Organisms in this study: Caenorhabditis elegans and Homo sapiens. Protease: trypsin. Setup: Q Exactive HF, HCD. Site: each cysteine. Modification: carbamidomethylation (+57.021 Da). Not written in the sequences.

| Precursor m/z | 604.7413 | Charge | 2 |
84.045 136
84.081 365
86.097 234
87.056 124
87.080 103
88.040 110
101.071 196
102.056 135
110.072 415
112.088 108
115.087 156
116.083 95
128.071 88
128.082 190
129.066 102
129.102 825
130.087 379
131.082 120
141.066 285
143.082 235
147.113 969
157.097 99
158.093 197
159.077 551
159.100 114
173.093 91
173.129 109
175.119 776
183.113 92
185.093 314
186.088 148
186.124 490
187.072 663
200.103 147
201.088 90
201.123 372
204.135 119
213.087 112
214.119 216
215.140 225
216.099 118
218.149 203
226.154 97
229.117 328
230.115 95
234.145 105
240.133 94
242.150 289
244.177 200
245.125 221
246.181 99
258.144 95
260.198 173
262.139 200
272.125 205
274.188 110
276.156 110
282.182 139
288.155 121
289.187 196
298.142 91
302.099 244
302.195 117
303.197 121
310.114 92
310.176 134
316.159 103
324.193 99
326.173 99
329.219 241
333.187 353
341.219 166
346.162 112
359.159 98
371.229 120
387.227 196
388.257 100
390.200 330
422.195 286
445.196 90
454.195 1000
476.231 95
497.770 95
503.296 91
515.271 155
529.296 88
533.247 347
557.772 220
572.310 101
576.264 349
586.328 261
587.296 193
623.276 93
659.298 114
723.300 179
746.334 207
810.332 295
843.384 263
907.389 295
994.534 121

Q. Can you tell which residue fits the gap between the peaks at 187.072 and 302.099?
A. Here the gap is 115.027, a match for aspartate (D) with its residue mass of 115.027.

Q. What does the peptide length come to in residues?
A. It has 12 residues.

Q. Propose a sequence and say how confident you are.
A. {"ADDPSM[+15.9949]GEGADK": "almost certain"}

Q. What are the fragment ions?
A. y9++ = 454.195 | y1 = 147.113 | y1-H2O = 129.102 | b2 = 187.072 | a2 = 159.077 | y1-NH3 = 130.087 | Imm-K-NH3 = 84.081 | y6 = 576.264 | y4 = 390.200 | y8 = 810.332 | y9 = 907.389 | y9-CH4SO++ = 422.195 | y9-CH4SO = 843.384 | b3 = 302.099 | y8-CH4SO = 746.334 | y2 = 262.139 | y7 = 723.300 | Imm-E-H2O = 84.045 | Imm-E = 102.056 | y7-CH4SO = 659.298 | Imm-D = 88.040

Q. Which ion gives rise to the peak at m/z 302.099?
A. Identity of m/z 302.099: b3 - the first 3 residues (ADD), charge 1+.